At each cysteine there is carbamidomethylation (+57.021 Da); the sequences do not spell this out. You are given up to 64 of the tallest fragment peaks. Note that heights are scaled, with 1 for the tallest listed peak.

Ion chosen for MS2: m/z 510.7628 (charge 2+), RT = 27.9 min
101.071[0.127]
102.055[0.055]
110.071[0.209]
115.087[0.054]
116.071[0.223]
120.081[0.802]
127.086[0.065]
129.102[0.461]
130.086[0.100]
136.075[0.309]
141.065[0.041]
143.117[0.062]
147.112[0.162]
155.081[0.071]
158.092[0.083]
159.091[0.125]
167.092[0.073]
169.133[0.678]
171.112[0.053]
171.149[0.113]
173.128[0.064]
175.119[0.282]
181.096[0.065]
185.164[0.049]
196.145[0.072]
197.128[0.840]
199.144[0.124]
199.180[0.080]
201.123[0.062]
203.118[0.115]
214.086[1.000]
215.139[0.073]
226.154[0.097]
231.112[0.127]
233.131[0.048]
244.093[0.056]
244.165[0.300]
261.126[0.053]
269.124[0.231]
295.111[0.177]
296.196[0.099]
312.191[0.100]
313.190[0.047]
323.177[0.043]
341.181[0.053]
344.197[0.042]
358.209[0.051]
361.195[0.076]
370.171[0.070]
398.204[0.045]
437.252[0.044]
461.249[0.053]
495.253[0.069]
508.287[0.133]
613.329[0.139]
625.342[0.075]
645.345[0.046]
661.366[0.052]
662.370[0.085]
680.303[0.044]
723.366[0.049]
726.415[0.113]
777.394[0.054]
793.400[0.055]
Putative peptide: FM(ox)LTPGNPK, firm, 99%
Formula: C46H73N11O13S | Monoisotopic mass: 1019.5110 Da | Error: +0.0 ppm | Cleavages seen: 5 of 8 | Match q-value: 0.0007 | From protein: Neutrophil collagenase (MMP8, P22894) | Position in protein: 99-107 | Organism: Homo sapiens | Peptide ends: one end was not made by the enzyme
Peaks accounted for:
120.081	imm. F
129.102	y(1)-H2O
244.165	y(2)
269.124	int PGN
295.111	b(2)
147.112	y(1)
613.329	y(6)
231.112	b(2)-CH4SO
726.415	y(7)
312.191	int LTP
130.086	y(1)-NH3
226.154	y(2)-H2O
370.171	int TPGN
495.253	y(5)-NH3
341.181	y(3)-NH3
358.209	y(3)
398.204	y(4)-NH3
344.197	b(3)-CH4SO

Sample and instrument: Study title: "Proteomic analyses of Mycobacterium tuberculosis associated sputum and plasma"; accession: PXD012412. Species in the dataset: Mycobacterium tuberculosis and Homo sapiens. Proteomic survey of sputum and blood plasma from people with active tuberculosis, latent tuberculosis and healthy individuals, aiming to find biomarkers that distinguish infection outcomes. Sample details: extract: FASP tryptic digest. Cleaved with trypsin. Fragmentation by HCD; spectra measured on Q Exactive.